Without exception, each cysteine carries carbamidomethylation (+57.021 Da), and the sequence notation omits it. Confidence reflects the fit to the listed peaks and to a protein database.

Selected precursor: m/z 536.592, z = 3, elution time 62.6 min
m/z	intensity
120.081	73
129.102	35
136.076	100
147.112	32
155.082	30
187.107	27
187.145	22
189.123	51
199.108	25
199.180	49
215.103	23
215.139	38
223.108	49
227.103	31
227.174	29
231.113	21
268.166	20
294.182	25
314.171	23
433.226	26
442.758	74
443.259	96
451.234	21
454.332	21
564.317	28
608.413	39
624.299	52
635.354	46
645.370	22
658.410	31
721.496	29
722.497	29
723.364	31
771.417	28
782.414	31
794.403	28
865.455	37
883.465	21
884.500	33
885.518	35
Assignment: SYADTIYAVSQDFK, probability 90%
Intensity explained: 29%
Backbone bonds with an ion: 5 of 13
Organism: Psylliodes chrysocephalus
Order not shown by the fragments: S1-Y7, S10-D12
Fragment matches:
  120.08 immonium F
  129.10 y1-H2O
  136.08 immonium Y
  147.11 y1
  223.11 a2
  294.18 y2
  624.30 y5
  723.36 y6
  794.40 y7

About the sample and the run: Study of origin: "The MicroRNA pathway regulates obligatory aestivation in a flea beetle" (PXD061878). The sample material stems from Psylliodes chrysocephalus. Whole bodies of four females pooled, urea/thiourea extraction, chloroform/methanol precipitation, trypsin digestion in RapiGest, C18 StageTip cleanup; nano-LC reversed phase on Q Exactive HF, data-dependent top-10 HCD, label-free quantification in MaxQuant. Digestion of the proteins employed trypsin. Peptides were fragmented with HCD.